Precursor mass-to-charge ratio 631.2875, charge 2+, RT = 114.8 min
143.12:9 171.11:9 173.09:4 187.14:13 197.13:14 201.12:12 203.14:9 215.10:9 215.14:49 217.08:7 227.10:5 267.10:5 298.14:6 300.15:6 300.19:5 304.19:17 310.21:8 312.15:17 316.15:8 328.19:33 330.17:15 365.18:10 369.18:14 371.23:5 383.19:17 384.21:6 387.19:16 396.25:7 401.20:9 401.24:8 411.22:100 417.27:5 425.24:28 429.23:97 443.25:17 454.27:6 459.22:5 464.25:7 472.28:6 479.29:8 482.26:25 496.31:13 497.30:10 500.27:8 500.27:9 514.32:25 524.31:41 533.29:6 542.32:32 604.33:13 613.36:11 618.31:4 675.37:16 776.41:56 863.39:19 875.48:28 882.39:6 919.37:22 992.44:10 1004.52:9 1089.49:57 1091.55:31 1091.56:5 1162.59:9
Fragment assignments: 863.39 y7+, 992.44 y8+ +E, 1089.49 y9+ +P, 173.09 b2+ +AT
Interpretation: ATPEAQEEMQK
Reliability: outside chance, 30%

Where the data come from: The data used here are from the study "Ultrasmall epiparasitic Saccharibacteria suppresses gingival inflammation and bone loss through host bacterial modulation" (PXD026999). Organism: Schaalia odontolytica. Experimental condition: material: cell wall; medium: brain heart infusion (BHI) broth; time: 24 h growth; extract: mutanolysin-released cell wall proteins. The digesting enzyme was trypsin. The instrument was Orbitrap Fusion.